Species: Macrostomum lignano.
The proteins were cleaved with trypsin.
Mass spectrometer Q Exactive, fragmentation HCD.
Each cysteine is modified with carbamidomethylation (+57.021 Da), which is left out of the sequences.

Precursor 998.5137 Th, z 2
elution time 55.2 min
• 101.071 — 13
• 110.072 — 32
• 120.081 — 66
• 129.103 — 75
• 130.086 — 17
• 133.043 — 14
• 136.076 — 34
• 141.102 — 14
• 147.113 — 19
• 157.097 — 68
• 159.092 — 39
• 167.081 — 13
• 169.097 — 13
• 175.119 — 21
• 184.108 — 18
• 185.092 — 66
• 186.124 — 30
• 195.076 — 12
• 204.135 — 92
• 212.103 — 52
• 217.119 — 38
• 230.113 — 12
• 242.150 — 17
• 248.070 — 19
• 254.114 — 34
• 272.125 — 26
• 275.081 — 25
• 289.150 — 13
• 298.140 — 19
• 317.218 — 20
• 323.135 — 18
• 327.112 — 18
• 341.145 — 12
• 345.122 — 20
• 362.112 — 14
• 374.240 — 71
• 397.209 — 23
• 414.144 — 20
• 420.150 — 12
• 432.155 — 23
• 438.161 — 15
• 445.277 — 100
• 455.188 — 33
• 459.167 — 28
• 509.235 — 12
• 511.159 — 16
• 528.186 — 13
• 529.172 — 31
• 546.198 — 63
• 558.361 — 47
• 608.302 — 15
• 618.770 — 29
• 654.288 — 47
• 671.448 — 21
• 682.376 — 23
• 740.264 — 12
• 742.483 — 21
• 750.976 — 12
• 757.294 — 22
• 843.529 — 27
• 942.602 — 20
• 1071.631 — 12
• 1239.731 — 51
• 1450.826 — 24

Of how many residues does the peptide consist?
Residue count: 20.

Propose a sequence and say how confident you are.
SPSCNPNPAEVTALIAGLGK
Confidence in the match: very high

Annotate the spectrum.
147.113 y1; 204.135 y2; 317.218 y3; 374.240 y4; 445.277 y5; 558.361 y6; 671.448 y7; 742.483 y8; 843.529 y9; 942.602 y10; 1239.731 y13; 1450.826 y15; 185.092 b2; 272.125 b3; 432.155 b4; 546.198 b5; 757.294 b7; 129.103 y1-H2O; 130.086 y1-NH3; 186.124 y2-H2O; 167.081 b2-H2O; 254.114 b3-H2O; 414.144 b4-H2O; 528.186 b5-H2O; 529.172 b5-NH3; 740.264 b7-NH3; 157.097 a2; 141.102 PA-CO internal; 169.097 PA internal; 184.108 NP-CO internal; 212.103 NP internal; 242.150 IAG internal; 248.070 SC internal; 275.081 CN internal; 298.140 PAE internal; 327.112 PSC-H2O internal; 345.122 PSC internal; 362.112 SCN internal; 397.209 PAEV internal; 459.167 PSCN internal; 509.235 PNPAE internal; 608.302 PNPAEV internal; 133.043 Imm-C(cam)

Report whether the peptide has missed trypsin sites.
No, none.

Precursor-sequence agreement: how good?
The computed m/z is 998.5120; the error is therefore +1.7 ppm.

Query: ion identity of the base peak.
The m/z 445.277 peak is y5, meaning the last 5 residues (AGLGK), charge 1+.

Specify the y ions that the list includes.
y1, y2, y3, y4, y5, y6, y7, y8, y9, y10, y13 and y15.